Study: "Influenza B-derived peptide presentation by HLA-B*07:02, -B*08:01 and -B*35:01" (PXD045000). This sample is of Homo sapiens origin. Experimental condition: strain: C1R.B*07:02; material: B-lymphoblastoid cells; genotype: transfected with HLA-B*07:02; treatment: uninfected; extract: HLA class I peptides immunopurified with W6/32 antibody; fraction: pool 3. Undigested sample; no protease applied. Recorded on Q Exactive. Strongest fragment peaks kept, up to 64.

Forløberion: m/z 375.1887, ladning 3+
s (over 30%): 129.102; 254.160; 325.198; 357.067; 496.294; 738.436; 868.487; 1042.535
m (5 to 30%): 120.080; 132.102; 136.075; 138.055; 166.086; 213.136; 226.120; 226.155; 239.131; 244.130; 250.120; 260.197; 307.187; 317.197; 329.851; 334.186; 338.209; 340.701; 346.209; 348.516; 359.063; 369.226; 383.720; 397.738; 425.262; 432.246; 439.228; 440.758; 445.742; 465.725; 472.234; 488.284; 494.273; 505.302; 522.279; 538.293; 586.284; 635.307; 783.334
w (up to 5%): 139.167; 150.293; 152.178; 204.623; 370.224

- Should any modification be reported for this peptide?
  Yes. Modification entry: oxidation on M4.

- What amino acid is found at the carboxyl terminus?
  Leucine or isoleucine, i.e. L/I.

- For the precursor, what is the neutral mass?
  Multiplying (m/z − 1.00728) by 3 gives a neutral mass of 1122.544 Da.

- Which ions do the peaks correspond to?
  325.198 -> b3, 254.160 -> b2, 132.102 -> y1, 136.075 -> imm. Y, 260.197 -> y2, 522.279 -> b5-CH4SO, 472.234 -> b4, 307.187 -> b3-H2O, 635.307 -> y5-NH3, 538.293 -> y4

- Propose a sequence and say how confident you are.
  RPAM[Oxidation]NYDKL - 0.90

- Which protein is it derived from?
  ETS translocation variant 4 (ETV4, P43268), residues 387 to 395 (other genes whose proteins hold it: 3).

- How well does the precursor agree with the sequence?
  Referenced to the computed m/z of 375.1903, the error is -4.4 ppm.

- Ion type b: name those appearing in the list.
  b2, b3 and b4.